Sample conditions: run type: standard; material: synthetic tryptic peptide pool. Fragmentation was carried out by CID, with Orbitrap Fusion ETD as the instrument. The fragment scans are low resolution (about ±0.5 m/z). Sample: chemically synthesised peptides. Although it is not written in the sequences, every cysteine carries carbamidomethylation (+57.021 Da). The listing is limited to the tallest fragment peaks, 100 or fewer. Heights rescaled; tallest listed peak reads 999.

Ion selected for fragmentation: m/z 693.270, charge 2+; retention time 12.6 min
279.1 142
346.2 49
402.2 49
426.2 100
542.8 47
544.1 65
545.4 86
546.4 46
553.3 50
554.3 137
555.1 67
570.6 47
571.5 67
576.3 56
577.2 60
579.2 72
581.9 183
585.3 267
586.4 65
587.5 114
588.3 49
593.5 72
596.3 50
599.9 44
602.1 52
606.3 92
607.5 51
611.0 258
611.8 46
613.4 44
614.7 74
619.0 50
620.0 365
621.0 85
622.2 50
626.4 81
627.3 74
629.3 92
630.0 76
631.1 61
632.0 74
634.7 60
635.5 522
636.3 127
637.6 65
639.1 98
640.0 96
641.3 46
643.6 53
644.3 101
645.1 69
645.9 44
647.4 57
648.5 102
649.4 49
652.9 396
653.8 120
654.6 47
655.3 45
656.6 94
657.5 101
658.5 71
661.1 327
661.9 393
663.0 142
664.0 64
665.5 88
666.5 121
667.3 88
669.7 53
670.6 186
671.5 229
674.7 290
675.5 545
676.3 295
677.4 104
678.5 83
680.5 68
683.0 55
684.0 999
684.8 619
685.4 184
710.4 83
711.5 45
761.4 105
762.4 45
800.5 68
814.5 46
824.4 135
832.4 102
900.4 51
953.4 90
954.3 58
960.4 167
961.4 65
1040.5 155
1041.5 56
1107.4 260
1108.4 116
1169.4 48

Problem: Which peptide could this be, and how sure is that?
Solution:
#1 SEESENRQM(+15.99)ME	98%

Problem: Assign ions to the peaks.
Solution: 684.0: prec-H2O++; 620.0: b(10)++; 585.3: y(9)++; 1107.4: b(9); 960.4: b(8); 1040.5: y(8); 279.1: y(2); 554.3: y(4); 824.4: y(6); 1108.4: b(9) isotope; 832.4: b(7); 426.2: y(3); 953.4: y(7); 710.4: y(5); 555.1: y(4) isotope; 961.4: b(8) isotope; 954.3: y(7) isotope; 1041.5: y(8) isotope; 346.2: b(3); 1169.4: y(9); 814.5: b(7)-H2O; 711.5: y(5) isotope

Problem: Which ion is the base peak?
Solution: The annotation at m/z 684.0 is prec-H2O++, which stands for the whole peptide after loss of water.